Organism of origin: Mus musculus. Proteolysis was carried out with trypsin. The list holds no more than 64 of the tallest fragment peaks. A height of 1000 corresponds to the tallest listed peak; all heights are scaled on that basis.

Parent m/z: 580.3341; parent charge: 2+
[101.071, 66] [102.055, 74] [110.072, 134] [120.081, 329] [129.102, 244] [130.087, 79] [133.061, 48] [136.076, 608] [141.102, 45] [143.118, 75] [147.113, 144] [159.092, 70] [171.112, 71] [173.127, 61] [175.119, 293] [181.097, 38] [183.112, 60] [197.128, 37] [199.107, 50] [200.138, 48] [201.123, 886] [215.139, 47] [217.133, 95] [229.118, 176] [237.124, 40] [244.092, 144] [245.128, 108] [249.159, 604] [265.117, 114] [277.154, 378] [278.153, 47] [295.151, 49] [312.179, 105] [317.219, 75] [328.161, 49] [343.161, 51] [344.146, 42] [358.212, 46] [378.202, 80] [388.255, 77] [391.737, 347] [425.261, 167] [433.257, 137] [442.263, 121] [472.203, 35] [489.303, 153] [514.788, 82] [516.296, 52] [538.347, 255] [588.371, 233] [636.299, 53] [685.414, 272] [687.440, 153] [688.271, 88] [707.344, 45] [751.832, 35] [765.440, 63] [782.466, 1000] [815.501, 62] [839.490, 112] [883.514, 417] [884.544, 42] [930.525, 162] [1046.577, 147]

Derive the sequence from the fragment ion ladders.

Precursor neutral mass is 1158.654 Da (m/z 580.3341, charge state 2+).

The y ladder begins at 19.018 (water plus a proton) and is read from the C-terminus:
y1 175.119: +156.101 = R
y2 312.179: +137.060 = H
y3 425.261: +113.082 = L/I
y4 538.347: +113.086 = L/I
y5 685.414: +147.067 = F
y6 782.466: +97.052 = P
y7 883.514: +101.048 = T
y8 1046.577: +163.063 = Y
Difference between MH+ and the last y ion: 113.08 = L/I

Take a proton (1.007) as the start and read the b series from the N-terminus:
b2 277.154: +276.147 = a mass that would fit L/I + Y
b3 378.202: +101.048 = T

The peptide that matches is IYTPFLLHR, with a calculated mass of 1158.655 Da. These steps cannot tell L from I.

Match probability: 99%
Annotated peaks: y1 +R (175.12); y2 +H (312.18); y3 +L (425.26); y4 +L (538.35); y5 +F (685.41); y6 +P (782.47); y6²⁺ (391.74); y7 +T (883.51); y7²⁺ (442.26); y8 +Y (1046.58); b2 +IY (277.15); b3 +T (378.20); y2-NH3 (295.15); y6-NH3 (765.44); y7-H2O²⁺ (433.26); y8-H2O²⁺ (514.79); a2 (249.16); int TP-CO (171.11); int TP-H2O (181.10); int TP (199.11); int PF-CO (217.13); int YT-CO (237.12); int PF (245.13); int YT (265.12); int PFL (358.21); immonium H (110.07); immonium F (120.08); immonium Y (136.08)